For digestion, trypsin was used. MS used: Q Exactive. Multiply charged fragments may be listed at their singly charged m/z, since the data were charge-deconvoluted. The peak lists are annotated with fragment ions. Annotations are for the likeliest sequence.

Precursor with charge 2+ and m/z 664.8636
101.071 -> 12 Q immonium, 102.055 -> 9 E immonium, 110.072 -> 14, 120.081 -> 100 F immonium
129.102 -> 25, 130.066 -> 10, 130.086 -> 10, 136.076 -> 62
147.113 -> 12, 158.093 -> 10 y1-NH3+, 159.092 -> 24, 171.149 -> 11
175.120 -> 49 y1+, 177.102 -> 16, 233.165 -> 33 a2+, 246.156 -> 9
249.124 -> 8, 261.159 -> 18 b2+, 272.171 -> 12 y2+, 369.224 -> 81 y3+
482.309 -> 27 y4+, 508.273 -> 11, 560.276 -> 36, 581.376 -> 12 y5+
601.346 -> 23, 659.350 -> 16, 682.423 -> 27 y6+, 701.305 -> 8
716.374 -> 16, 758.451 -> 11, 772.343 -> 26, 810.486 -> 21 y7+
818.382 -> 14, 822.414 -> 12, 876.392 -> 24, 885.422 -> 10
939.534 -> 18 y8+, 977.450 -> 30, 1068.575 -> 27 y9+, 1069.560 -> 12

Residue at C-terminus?
Arginine, written R.

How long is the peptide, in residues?
The peptide is 11 residues long.

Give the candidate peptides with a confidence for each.
IFEEQTVLPPR
Probability: 0.99
Other candidates: none in contention